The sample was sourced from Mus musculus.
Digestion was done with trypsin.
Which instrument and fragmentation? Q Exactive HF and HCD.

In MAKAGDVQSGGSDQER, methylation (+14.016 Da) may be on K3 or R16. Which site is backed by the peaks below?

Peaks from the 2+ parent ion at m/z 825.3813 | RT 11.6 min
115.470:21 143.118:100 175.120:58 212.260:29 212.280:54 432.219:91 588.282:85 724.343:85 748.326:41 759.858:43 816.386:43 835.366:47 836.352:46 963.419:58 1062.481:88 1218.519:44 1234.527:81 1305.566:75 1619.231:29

There is a fit between y(3) at 432.219, b(6) at 588.282 and y(10) at 1062.481 and K3, and none between y(3) at 432.219, b(6) at 588.282 and y(10) at 1062.481 and R16. Answer: K3 (MAK[Methyl]AGDVQSGGSDQER).

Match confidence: very likely
What each peak is:
| m/z | ion |
|---|---|
| 175.12 | y(1) |
| 432.22 | y(3) |
| 748.33 | y(7) |
| 835.37 | y(8) |
| 963.42 | y(9) |
| 1062.48 | y(10) |
| 1234.53 | y(12) |
| 1305.57 | y(13) |
| 724.34 | y(14)^2+ |
| 759.86 | y(15)^2+ |
| 588.28 | b(6) |
| 1218.52 | b(13) |
| 816.39 | precursor-H2O^2+ |